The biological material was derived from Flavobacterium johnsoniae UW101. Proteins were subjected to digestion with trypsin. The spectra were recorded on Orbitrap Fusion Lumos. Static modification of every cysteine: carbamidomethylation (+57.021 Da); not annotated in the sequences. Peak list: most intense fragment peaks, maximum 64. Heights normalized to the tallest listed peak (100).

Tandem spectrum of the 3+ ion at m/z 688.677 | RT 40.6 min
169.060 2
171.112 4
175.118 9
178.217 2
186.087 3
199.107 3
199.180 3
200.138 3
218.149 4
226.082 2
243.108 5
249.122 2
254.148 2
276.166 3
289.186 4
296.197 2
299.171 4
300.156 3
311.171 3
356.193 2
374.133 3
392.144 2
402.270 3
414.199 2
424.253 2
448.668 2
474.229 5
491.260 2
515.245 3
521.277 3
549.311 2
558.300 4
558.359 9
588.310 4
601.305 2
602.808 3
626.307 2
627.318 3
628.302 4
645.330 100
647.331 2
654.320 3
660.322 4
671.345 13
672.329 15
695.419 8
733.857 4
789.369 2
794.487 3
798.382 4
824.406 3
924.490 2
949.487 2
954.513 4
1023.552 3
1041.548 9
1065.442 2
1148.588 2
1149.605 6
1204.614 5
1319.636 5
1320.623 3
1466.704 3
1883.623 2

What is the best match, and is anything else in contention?
1. IGQGIEFDYSCVHGVLAAK, probability 99%

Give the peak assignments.
171.112 (b2); 200.138 (y2-H2O); 218.149 (y2); 243.108 (internal GQG); 289.186 (y3); 299.171 (b3); 300.156 (internal GIE); 356.193 (b4); 374.133 (internal EFD-H2O); 392.144 (internal EFD); 402.270 (y4); 521.277 (y10++); 558.359 (y6); 602.808 (y11++); 660.322 (y12++); 695.419 (y7); 733.857 (y13++); 789.369 (y14-H2O++); 794.487 (y8); 798.382 (y14++); 954.513 (y9); 1041.548 (y10); 1204.614 (y11); 1319.636 (y12); 1466.704 (y13)

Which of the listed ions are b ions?
b2, b3 and b4.

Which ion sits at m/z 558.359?
Peak m/z 558.359 -> y6: the last 6 residues (GVLAAK), charge 1+.

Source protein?
Carbamoyl-phosphate synthase, large subunit (carB, A5FNT7), residues 581 to 599.